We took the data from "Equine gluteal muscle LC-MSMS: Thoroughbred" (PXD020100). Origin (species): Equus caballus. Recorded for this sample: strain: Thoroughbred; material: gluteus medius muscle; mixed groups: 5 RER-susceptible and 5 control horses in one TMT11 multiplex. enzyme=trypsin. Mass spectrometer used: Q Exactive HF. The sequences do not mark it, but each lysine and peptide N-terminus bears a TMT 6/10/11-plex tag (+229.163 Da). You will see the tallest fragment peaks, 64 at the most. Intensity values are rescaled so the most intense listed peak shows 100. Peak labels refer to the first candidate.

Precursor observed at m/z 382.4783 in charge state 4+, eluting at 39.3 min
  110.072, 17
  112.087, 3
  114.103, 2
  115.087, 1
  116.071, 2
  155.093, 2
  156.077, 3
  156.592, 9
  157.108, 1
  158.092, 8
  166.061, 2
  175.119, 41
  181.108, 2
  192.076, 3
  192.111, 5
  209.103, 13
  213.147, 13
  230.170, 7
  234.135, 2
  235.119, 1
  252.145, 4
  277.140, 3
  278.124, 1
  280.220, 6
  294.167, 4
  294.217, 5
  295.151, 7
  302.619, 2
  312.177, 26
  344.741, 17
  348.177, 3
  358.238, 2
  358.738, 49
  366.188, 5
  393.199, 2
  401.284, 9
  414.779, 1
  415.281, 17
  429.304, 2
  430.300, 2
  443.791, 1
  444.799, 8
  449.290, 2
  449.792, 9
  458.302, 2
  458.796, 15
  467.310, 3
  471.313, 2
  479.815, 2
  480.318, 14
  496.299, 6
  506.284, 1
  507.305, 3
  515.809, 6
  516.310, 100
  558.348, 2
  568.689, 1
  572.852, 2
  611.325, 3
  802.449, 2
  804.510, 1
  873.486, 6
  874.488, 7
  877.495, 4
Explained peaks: 516.31 = b5++ | 358.74 = b2++ | 175.12 = y1 | 312.18 = y2 | 415.28 = b3++ | 110.07 = immonium H | 458.80 = b4++ | 209.10 = AH internal | 449.79 = b4-H2O++ | 156.59 = y2++ | 158.09 = y1-NH3 | 230.17 = cleaved tag | 295.15 = y2-NH3 | 496.30 = y4 | 192.11 = y3++ | 294.22 = b1++ | 366.19 = y3-NH3 | 294.17 = y2-H2O | 112.09 = immonium R-NH3 | 507.31 = b5-H2O++ | 611.33 = y5 | 181.11 = AH-CO internal | 572.85 = b6++ | 157.11 = y1-H2O
Top candidate: KELSDIAHR, probability 0.99
Precursor mass error: -9.2 ppm; Bond coverage: 8 of 8; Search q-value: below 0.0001; Protein's organism: Equus caballus; Precursor neutral mass: 1525.884 Da